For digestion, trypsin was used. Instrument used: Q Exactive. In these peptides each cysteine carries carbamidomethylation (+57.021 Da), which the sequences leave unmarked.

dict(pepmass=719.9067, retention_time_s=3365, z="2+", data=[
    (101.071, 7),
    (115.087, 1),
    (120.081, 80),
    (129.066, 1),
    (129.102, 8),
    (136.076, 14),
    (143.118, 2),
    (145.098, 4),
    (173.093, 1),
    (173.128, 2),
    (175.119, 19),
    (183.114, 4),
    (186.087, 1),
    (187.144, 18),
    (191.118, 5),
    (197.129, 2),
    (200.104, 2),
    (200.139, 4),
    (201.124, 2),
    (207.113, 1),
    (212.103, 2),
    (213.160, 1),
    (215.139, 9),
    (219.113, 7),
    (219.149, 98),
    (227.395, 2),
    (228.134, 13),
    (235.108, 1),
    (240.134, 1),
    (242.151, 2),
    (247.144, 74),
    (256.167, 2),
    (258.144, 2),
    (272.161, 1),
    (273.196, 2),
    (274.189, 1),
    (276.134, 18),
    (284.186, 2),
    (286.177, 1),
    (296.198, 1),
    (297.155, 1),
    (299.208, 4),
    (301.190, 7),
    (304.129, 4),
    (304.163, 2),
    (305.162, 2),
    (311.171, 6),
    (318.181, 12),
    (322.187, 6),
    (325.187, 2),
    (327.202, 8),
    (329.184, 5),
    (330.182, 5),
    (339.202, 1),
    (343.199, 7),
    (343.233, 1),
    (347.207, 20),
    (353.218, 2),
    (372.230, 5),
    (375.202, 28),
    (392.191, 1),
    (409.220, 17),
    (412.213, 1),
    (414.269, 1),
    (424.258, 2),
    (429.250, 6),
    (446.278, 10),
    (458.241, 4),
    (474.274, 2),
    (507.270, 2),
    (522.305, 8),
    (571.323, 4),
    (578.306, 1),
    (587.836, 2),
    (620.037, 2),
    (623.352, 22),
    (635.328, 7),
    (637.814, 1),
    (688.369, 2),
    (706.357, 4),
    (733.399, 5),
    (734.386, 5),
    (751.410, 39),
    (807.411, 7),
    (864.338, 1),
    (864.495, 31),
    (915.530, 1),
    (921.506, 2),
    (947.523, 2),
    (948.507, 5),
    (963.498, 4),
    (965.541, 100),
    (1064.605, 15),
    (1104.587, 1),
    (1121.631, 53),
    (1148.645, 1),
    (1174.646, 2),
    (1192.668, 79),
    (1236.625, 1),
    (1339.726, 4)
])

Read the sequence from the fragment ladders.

Precursor m/z 719.9067 at 2+ works out to 1437.799 Da neutral mass.

y ladder from the C-terminus, baseline water + proton = 19.018:
y1 175.119: +156.101 = R
y2 322.187: +147.068 = F
y3 409.220: +87.033 = S
y4 522.305: +113.085 = L/I
y5 623.352: +101.047 = T
y6 751.410: +128.058 = Q
y7 864.495: +113.085 = L/I
y8 965.541: +101.046 = T
y9 1064.605: +99.064 = V
y10 1121.631: +57.026 = G
y11 1192.668: +71.037 = A
y12 1339.726: +147.058 = F
The last y ion falls 99.08 short of MH+, which corresponds to V

The b-ion series, read from the N-terminus, with a start of 1.007 (one proton):
b2 247.144: +246.137 = tentatively F + V, order unknown
b3 318.181: +71.037 = A
b4 375.202: +57.021 = G
b5 474.274: +99.072 = V

Assigned peptide VFAGVTLQTLSFR, theoretical mass 1437.798 Da. The mass differences alone cannot distinguish L from I.

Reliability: 99%
Annotated peaks: 175.119: y1, 322.187: y2, 409.220: y3, 522.305: y4, 623.352: y5, 751.410: y6, 864.495: y7, 965.541: y8, 1064.605: y9, 1121.631: y10, 1192.668: y11, 1339.726: y12, 247.144: b2, 318.181: b3, 375.202: b4, 474.274: b5, 305.162: y2-NH3, 392.191: y3-NH3, 733.399: y6-H2O, 734.386: y6-NH3, 947.523: y8-H2O, 948.507: y8-NH3, 587.836: y11-H2O 2+, 219.149: a2, 347.207: a4, 446.278: a5, 129.066: internal AG, 173.128: internal VT-CO, 183.114: internal VT-H2O, 187.144: internal TL-CO, 191.118: internal FA-CO, 197.129: internal TL-H2O, 201.124: internal VT, 207.113: internal SF-CO, 215.139: internal TL, 219.113: internal FA, 228.134: internal AGV, 235.108: internal SF, 240.134: internal GVT-H2O, 242.151: internal LQ, 258.144: internal GVT, 276.134: internal FAG, 325.187: internal TLQ-H2O, 329.184: internal AGVT, 343.199: internal TLQ, 101.071: imm Q, 120.081: imm F